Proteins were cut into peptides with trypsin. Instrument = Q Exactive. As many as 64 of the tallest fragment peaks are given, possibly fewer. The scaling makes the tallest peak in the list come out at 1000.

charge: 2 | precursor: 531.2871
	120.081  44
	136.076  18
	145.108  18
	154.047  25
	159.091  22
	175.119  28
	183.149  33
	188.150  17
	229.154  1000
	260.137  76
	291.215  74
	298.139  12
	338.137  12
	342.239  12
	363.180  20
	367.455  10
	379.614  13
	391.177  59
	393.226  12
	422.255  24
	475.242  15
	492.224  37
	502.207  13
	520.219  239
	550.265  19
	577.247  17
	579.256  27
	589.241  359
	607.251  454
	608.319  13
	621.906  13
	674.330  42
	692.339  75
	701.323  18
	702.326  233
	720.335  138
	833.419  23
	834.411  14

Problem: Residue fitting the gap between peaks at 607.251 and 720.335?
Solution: gap=113.084; residue=leucine or isoleucine (L/I); residue mass=113.084

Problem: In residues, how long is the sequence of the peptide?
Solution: Residues: 8.

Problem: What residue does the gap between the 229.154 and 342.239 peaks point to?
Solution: The gap is 113.085, which matches leucine or isoleucine (L/I), residue mass 113.084.

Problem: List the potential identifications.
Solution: (+144.10)-DMESLLPL, 99%

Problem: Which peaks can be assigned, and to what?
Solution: y2 at 229.15, b4 at 607.25, b4-18 at 589.24, b3 at 520.22, b5-18 at 702.33, b5 at 720.34, b1 at 260.14, a5 at 692.34, b2 at 391.18, a3 at 492.22, a4 at 579.26, b6 at 833.42, a2 at 363.18, cleaved tag at 145.11, b3-18 at 502.21, y3 at 342.24

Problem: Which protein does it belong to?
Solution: PAT complex subunit CCDC47 (Ccdc47, Q9D024), residues 375 to 382.